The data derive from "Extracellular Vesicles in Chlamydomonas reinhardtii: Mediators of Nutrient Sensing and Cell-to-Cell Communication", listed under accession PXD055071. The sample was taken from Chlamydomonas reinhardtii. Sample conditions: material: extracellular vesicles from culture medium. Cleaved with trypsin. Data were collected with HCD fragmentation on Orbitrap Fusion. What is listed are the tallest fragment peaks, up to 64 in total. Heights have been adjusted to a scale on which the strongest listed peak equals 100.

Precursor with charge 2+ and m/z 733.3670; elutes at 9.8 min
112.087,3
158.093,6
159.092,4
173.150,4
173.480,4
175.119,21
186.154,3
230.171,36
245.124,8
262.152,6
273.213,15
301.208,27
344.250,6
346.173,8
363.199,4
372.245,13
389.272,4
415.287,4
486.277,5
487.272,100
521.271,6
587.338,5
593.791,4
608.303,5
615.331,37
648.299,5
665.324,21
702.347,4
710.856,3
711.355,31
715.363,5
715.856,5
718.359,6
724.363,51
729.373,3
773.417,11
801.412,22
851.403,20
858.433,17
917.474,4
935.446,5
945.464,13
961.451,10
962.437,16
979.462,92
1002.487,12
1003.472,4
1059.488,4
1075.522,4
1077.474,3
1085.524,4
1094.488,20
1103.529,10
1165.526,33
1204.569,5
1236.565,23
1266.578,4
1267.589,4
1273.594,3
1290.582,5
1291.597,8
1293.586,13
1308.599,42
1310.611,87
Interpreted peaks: 175.12 y1, 262.15 y2, 363.20 y3, 521.27 y5, 608.30 y6, 665.32 y7, 851.40 y8, 979.46 y9, 1094.49 y10, 1165.53 y11, 301.21 b1, 372.25 b2, 487.27 b3, 615.33 b4, 801.41 b5, 858.43 b6, 945.46 b7, 1002.49 b8, 1103.53 b9, 158.09 y1-NH3, 245.12 y2-NH3, 346.17 y3-NH3, 648.30 y7-NH3, 961.45 y9-H2O, 962.44 y9-NH3, 1085.52 b9-H2O, 1273.59 b11-H2O, 273.21 a1, 344.25 a2, 587.34 a4, 773.42 a5, 917.47 a7, 724.36 precursor-H2O++, 112.09 immonium R-NH3, 159.09 immonium W, 230.17 intact tag
Call: [+229.1629]-AADQWGSGTTSR
ID confidence: confident
PTMs: a TMT 6/10/11-plex tag on the N-terminus
Mass error: +2.3 ppm
Matched intensity: 69%
Protein match: Uncharacterized protein (CHLRE_08g362550v5, A8J4D6)
Protein's organism: Chlamydomonas reinhardtii
Residues the ladder does not order: none